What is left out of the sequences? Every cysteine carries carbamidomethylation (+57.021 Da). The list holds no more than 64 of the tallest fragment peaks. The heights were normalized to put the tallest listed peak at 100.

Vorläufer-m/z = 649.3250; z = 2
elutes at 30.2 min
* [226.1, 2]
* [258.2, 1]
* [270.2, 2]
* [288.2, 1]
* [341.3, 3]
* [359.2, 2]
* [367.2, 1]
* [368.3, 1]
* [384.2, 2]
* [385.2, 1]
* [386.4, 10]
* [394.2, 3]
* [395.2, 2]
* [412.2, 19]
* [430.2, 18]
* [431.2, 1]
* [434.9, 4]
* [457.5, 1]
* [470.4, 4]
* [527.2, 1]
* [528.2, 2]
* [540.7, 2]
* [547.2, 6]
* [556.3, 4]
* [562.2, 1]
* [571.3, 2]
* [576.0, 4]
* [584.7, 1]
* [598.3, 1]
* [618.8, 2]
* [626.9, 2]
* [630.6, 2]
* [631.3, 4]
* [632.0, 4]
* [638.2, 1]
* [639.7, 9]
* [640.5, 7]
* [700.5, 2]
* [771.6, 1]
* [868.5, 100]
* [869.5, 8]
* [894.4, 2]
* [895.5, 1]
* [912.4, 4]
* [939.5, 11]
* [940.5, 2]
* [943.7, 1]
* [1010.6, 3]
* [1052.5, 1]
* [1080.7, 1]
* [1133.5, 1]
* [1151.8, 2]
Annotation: b4-H2O (341.3) | b4 (359.2) | y4 or y8 2+ (386.4) | b5-H2O (412.2) | b5 (430.2) | b5 iso1 (431.2) | y9 2+ (434.9) | y10 2+ (470.4) | y12 2+ (556.3) | y6 (571.3) | b7 (598.3) | y9 (868.5) | y9 iso1 (869.5) | b10-H2O (894.4) | b10 (912.4) | y10 (939.5) | y10 iso1 (940.5) | y11 (1010.6)
Proposed sequence: GETAAPAENAPAAK
How sure: 99%
Competing matches: nothing close
Modifications: none
Intensity explained: 72%
Bonds covered: 7 of 13
Residues the ladder does not order: G1-E2, P6-A7, N9-A10, P11-K14

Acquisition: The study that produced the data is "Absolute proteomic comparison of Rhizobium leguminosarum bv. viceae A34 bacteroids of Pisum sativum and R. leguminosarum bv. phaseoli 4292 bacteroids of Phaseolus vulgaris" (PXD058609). Sample details: material: root nodule bacteroids. Enzyme: trypsin. The spectra come from LTQ Orbitrap, and fragmentation was by CID. Expect fragment mass errors of up to 0.5 m/z.